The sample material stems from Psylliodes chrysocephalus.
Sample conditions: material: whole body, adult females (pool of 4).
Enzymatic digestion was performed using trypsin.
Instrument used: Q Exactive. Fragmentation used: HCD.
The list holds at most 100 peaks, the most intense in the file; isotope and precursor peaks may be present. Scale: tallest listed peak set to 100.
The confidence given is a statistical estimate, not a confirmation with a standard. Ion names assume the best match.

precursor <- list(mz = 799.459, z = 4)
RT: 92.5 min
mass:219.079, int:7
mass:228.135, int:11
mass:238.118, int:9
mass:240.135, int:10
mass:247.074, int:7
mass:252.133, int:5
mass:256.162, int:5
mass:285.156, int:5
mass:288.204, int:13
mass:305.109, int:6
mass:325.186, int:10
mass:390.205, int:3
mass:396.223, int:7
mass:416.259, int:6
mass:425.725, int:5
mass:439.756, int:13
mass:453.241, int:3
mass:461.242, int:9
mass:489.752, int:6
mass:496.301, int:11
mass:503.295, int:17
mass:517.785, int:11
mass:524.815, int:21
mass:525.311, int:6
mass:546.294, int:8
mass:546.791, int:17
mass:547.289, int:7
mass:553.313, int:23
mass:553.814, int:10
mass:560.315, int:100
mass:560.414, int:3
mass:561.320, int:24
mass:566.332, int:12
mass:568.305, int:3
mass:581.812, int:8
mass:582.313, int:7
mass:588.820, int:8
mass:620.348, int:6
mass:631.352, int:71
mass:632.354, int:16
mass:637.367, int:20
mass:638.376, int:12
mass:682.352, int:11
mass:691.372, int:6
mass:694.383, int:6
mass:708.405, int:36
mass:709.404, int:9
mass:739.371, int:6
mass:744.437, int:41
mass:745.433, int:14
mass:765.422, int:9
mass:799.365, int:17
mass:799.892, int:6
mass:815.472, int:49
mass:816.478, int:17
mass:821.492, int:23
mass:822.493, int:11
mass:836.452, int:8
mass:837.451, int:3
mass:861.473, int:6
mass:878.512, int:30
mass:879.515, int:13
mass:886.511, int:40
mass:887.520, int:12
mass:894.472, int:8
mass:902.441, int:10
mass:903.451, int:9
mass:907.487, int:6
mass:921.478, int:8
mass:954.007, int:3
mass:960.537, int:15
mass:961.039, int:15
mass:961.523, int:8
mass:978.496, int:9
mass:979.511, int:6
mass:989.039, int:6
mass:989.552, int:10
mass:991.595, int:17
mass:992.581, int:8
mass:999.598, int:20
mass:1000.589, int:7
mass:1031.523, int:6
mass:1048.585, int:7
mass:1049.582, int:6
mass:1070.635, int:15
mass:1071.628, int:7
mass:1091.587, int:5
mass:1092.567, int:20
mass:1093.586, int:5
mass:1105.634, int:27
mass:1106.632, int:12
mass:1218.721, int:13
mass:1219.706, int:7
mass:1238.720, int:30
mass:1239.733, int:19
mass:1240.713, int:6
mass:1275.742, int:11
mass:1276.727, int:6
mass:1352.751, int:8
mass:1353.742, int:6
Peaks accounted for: 228.135 internal LN, 240.135 internal PAA, 285.156 internal GLN, 288.204 y2, 325.186 b3, 396.223 b4, 416.259 y3, 453.241 b5, 503.295 y4, 560.315 y5, 561.320 y5+i, 566.332 b6, 620.348 b7-NH3, 631.352 y6, 632.354 y6+i, 637.367 b7, 638.376 b7+i, 691.372 b8-NH3, 708.405 b8, 709.404 b8+i, 744.437 y7, 815.472 y8, 816.478 y8+i, 821.492 b9, 822.493 b9+i, 878.512 b10, 879.515 b10+i, 886.511 y9, 887.520 y9+i, 960.537 y21²⁺, 961.039 y21²⁺+i, 989.039 y22²⁺, 991.595 b11, 999.598 y10, 1070.635 y11, 1105.634 b13, 1106.632 b13+i, 1218.721 b14, 1238.720 y13, 1239.733 y13+i, 1275.742 b15, 1352.751 y14
Candidates:
1. NPLAGLAALGLGGLGPTAAGGLNPAALAALAGSQLR (99%)
PTMs: none; Theoretical neutral mass: 3193.7935 Da; Intensity explained: 64%; Backbone bonds with an ion: 24 of 35; Protein match: K Homology domain-containing protein (PSYICH_LOCUS3038, A0A9P0CK32); Residues: 219-254; Residues the ladder does not order: N1-L3, P16-L22, P24-A25, L35-R36